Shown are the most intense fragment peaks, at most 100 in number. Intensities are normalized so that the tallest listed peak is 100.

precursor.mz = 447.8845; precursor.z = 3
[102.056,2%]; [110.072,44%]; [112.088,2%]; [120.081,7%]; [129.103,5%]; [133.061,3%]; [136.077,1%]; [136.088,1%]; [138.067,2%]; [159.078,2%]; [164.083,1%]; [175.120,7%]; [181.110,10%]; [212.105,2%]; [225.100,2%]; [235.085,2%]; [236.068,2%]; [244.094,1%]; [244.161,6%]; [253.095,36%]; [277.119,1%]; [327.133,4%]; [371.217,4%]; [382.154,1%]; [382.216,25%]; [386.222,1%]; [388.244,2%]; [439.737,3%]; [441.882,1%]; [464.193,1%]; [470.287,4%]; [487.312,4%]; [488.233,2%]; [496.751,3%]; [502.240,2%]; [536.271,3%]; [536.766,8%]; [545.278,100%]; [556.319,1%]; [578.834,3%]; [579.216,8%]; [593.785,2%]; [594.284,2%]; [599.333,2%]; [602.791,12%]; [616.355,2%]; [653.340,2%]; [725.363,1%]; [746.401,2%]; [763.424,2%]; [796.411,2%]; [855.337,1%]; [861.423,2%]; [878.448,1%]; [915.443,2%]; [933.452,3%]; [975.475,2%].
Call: HDPNDFEVGRR (99%)
Modified residues: none | Elemental formula: C56H84N20O19 | Monoisotopic mass: 1340.6222 Da
Fragment assignments: E immonium = 102.06, H immonium = 110.07, R-NH3 immonium = 112.09, F immonium = 120.08, y1 = 175.12, internal PN = 212.11, a2 = 225.10, b2-H2O = 235.09, y4++ = 244.16, b2 = 253.10, internal FE = 277.12, internal DPN = 327.13, y3-NH3 = 371.22, y6++ = 382.22, y3 = 388.24, parent-H2O+++ = 441.88, b4 = 464.19, y4-NH3 = 470.29, y4 = 487.31, y8-NH3++ = 488.23, y8++ = 496.75, y9-H2O++ = 536.27, y9-NH3++ = 536.77, y9++ = 545.28, b5 = 579.22, y10-H2O++ = 593.79, y10-NH3++ = 594.28, y5-NH3 = 599.33, y10++ = 602.79, y5 = 616.36, y6-NH3 = 746.40, y6 = 763.42, b7 = 855.34, y7-NH3 = 861.42, y7 = 878.45, y8-NH3 = 975.48

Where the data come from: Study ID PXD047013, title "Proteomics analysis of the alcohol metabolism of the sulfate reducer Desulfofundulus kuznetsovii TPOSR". This one is from Desulfofundulus sp. TPOSR. Conditions of this sample: strain: TPOSR (DSM 110707); genome: GCF_011393055.1; material: cells; time: mid-exponential phase. Digestion was done with trypsin. Instrument and fragmentation method: Orbitrap Exploris 480, HCD.